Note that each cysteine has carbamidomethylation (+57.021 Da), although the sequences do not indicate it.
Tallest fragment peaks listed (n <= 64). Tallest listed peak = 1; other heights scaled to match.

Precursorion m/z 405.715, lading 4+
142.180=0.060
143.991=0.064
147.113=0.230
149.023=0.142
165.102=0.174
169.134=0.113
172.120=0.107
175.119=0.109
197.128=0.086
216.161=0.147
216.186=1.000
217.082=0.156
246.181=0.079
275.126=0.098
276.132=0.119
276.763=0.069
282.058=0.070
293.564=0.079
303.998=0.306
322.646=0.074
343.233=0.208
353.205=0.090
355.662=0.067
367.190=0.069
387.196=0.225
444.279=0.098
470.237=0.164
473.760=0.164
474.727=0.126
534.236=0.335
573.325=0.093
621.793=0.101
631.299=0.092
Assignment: KTDETVHHVETPVK - confident
Modifications: none
Theoretical neutral mass: 1618.8315 Da
Share of listed intensity explained: 22%
Bond coverage: 7 of 13
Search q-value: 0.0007
Species: Danio rerio
Neutral mass: 1618.831 Da
Residues the ladder does not order: K1-V6
Labelled peaks:
- y1, 147.113
- y3++, 172.120
- y2, 246.181
- y3, 343.233
- y4, 444.279
- y8++, 473.760
- b8++, 474.727
- y5, 573.325

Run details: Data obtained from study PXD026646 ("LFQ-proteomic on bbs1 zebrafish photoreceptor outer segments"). This one is from Danio rerio. Conditions of this sample: material: photoreceptor outer segments (retina); genotype: wild type sibling; time: adult, 5 months; extract: sucrose gradient enriched outer segments. The protein sample was treated with trypsin for digestion. Data were collected with HCD fragmentation on Q Exactive HF.